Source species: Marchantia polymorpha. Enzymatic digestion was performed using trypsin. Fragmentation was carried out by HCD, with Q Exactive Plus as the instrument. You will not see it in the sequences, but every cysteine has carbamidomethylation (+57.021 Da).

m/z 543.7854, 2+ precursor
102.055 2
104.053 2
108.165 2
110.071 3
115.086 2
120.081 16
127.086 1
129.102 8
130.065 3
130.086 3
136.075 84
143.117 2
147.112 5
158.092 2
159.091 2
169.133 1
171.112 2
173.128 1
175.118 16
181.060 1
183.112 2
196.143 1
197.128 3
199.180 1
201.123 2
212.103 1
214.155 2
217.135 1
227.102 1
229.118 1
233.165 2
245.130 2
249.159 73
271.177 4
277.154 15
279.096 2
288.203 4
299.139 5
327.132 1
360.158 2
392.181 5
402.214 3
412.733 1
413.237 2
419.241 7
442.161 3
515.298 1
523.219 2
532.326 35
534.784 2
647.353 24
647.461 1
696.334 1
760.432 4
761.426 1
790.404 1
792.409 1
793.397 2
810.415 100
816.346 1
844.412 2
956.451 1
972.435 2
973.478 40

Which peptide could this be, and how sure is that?
IYYDLMIR, probability 0.99

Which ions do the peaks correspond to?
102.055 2 ?
104.053 2 immonium M
108.165 2 ?
110.071 3 ?
115.086 2 ?
120.081 16 ?
127.086 1 ?
129.102 8 ?
130.065 3 ?
130.086 3 ?
136.075 84 immonium Y
143.117 2 ?
147.112 5 ?
158.092 2 y1-17
159.091 2 ?
169.133 1 ?
171.112 2 ?
173.128 1 ?
175.118 16 y1
181.060 1 ?
183.112 2 ?
196.143 1 ?
197.128 3 ?
199.180 1 ?
201.123 2 int. DL-28
212.103 1 ?
214.155 2 ?
217.135 1 int. LM-28
227.102 1 ?
229.118 1 int. DL
233.165 2 ?
245.130 2 int. LM
249.159 73 a2
271.177 4 y2-17
277.154 15 b2
279.096 2 int. YD
288.203 4 y2
299.139 5 int. YY-28
327.132 1 int. YY
360.158 2 int. DLM
392.181 5 int. YDL
402.214 3 y3-17
412.733 1 ?
413.237 2 ?
419.241 7 y3
442.161 3 int. YYD
515.298 1 y4-17
523.219 2 int. YDLM
532.326 35 y4
534.784 2 precursor-18^2
647.353 24 y5
647.461 1 ?
696.334 1 ?
760.432 4 ?
761.426 1 ?
790.404 1 ?
792.409 1 y6-18
793.397 2 ?
810.415 100 y6
816.346 1 ?
844.412 2 ?
956.451 1 y7-17
972.435 2 ?
973.478 40 y7

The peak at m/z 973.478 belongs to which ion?
What appears at m/z 973.478 is y7, namely the last 7 residues (YYDLMIR), charge 1+.